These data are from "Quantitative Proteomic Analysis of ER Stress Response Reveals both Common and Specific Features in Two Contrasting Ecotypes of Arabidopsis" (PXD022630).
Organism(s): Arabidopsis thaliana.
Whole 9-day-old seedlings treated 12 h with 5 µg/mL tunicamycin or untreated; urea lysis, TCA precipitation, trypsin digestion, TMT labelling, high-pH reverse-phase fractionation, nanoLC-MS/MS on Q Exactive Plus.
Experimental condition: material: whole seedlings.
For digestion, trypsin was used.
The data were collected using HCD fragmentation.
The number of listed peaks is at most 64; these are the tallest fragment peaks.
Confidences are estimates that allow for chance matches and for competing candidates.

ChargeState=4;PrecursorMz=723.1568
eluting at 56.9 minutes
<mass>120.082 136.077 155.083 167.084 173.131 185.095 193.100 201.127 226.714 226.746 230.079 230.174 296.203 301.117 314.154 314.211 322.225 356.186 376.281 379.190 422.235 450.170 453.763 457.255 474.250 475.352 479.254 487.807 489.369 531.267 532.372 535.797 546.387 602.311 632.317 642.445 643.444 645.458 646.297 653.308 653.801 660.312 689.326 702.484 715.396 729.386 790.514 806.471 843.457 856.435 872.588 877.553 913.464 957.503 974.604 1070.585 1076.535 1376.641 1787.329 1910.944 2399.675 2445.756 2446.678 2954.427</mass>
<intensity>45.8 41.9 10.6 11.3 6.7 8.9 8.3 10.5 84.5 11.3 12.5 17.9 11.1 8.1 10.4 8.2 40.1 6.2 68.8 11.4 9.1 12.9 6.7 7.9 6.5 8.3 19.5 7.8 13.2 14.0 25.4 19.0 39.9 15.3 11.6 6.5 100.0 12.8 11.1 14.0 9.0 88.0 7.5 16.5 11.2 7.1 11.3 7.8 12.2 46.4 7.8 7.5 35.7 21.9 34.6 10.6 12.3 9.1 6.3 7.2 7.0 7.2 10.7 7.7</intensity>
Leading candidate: [+229.1629]-EDGEPVGYNDALISILPSFPGIK[+229.1629]
Certainty: tentative, 60%
Runners-up: [+229.1629]-EDGEPVGYNDALITVLPSFPGIK[+229.1629] (speculative, 25%)
More than one peptide fits the precursor and some of the fragments.
Fragment ions (first sequence): 120.082 F immonium; 136.077 Y immonium; 155.083 internal-PG; 167.084 internal-PS-H2O; 173.131 internal-IS-CO; 185.095 internal-PS; 201.127 internal-IS; 230.079 internal-ND; 230.174 whole tag; 296.203 internal-LIS-H2O; 301.117 internal-NDA; 314.211 internal-LIS; 322.225 y4²⁺; 376.281 y1; 450.170 internal-GYND; 474.250 b2; 487.807 y7²⁺; 489.369 y2; 531.267 b3; 546.387 y3; 632.317 a4; 643.444 y4; 646.297 internal-PVGYND; 660.312 b4; 790.514 y5; 856.435 b6; 877.553 y6; 913.464 b7; 974.604 y7; 1076.535 b8; 1376.641 b11